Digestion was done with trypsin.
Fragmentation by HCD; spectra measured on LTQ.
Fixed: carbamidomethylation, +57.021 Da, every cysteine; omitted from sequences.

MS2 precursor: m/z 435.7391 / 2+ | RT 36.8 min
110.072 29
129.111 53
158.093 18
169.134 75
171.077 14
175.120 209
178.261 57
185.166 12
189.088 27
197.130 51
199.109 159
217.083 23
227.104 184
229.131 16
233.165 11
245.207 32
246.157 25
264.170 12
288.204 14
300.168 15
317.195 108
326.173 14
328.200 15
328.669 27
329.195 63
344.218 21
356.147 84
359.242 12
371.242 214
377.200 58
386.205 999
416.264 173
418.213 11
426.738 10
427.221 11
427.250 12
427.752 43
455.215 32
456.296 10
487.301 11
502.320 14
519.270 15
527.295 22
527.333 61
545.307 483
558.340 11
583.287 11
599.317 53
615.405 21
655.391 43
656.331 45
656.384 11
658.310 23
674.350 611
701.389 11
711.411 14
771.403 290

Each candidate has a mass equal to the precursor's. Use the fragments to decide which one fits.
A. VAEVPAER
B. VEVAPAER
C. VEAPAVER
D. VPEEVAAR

Candidate D. The b and y ion matches total 3 for A, 3 for B, 3 for C and 11 for D.

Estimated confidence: 0.99
Fragment assignments:
* 386.205 = y7(2+)
* 674.350 = y6
* 545.307 = y5
* 771.403 = y7
* 175.120 = y1
* 227.104 = int PE
* 416.264 = y4
* 199.109 = int PE-28
* 317.195 = y3
* 356.147 = int PEE
* 169.134 = a2
* 377.200 = y7-18(2+)
* 197.130 = b2
* 455.215 = b4
* 246.157 = y2
* 527.295 = y5-18
* 158.093 = y1-17
* 229.131 = y2-17
* 300.168 = y3-17
* 326.173 = b3
* 427.221 = a4
* 426.738 = precursor-18(2+)